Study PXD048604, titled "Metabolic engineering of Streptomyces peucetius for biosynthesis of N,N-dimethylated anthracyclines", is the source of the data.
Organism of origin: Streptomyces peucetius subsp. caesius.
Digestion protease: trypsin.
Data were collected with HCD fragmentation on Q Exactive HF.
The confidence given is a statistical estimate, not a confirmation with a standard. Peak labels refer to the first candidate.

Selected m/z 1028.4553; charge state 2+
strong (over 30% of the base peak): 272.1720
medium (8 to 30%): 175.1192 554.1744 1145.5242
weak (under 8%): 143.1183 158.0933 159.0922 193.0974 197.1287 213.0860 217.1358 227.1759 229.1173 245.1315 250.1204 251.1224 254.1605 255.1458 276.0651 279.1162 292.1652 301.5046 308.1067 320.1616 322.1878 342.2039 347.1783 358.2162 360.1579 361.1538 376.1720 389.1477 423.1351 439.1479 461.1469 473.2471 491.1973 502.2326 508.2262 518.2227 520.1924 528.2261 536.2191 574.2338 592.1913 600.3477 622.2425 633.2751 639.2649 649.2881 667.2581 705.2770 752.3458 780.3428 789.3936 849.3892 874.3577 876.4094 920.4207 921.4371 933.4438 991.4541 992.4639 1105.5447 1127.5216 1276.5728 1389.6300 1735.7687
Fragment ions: y1 +R 175.12 | y2 +P 272.17 | y7 789.39 | y9 +GS 933.44 | y11 +PD 1145.52 | y12 +M 1276.57 | b2 +MF 279.12 | b3 +C[+57.0215] 439.15 | b4 +D 554.17 | b5 +I 667.26 | b6 +L 780.34 | y1-NH3 158.09 | y2-H2O 254.16 | y2-NH3 255.15 | y11-H2O 1127.52 | a2 251.12 | a5 639.26 | a6 752.35 | PD internal 213.09 | LM-CO internal 217.14 | IL internal 227.18 | DI internal 229.12 | LM internal 245.13 | C[+57.0215]D internal 276.07 | FC[+57.0215] internal 308.11 | DIL internal 342.20 | ILM internal 358.22 | C[+57.0215]DI internal 389.15 | FC[+57.0215]D internal 423.14 | DILM internal 473.25 | C[+57.0215]DIL internal 502.23 | PSFAD internal 518.22 | FC[+57.0215]DI internal 536.22
Putative peptide: MFC[+57.0215]DILMPDGSPSFADPR, 0.99
Chemical formula: C89H134N22O28S3
Calculated mass: 2054.8900 Da
Precursor error: +2.9 ppm
Intensity explained: 76%
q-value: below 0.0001
Species: Streptomyces peucetius
Residues whose order the peaks leave open: M1-F2, P8-D9, G10-S11, P12-D16